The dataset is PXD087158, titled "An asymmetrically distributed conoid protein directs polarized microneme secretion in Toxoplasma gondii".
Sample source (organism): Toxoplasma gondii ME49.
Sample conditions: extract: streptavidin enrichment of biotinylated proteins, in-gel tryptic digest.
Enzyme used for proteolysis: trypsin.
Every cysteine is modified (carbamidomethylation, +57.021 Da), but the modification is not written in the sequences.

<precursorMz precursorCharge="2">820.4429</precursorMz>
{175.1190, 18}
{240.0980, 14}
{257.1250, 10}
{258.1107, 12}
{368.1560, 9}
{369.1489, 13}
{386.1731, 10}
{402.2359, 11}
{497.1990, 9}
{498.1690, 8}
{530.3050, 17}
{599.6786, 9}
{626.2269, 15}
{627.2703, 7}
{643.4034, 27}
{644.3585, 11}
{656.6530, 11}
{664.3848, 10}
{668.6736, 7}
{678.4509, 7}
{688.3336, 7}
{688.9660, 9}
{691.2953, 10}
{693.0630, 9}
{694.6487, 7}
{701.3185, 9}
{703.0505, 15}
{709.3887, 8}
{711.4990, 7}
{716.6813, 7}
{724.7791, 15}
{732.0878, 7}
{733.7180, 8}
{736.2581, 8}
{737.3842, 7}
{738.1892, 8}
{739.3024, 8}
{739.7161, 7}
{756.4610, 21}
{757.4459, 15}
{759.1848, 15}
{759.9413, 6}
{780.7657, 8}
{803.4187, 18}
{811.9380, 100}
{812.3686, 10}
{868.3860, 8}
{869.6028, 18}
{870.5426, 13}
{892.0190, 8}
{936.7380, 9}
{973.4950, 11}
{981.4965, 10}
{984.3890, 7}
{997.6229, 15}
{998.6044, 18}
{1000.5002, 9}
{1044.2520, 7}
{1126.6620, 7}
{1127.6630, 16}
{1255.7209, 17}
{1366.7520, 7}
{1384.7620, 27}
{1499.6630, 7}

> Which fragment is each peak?
m/z 175.1190: y_1 +R
m/z 530.3050: y_4 +QQV
m/z 997.6229: y_8
m/z 1126.6620: y_9 +E
m/z 257.1250: b_2 +QQ
m/z 386.1731: b_3 +E
m/z 1366.7520: y_11-17
m/z 240.0980: b_2-17
m/z 368.1560: b_3-18
m/z 497.1990: b_4-17
m/z 811.9380: precursor-17(2+)

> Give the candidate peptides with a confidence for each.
{"QQEQEQLLLQQVR": "almost certain, 99%"}

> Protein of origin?
Pre-mRNA-splicing factor 38 (TGME49_266030, S8GGV4), residues 238 to 250.

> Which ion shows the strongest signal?
That peak, m/z 811.9380, is precursor-17(2+): the whole peptide after loss of ammonia.

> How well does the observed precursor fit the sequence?
We calculate m/z 820.4417, so the error is +1.4 ppm.

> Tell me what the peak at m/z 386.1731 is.
The signal at m/z 386.1731 is annotated b_3: the first 3 residues (QQE), charge 1+.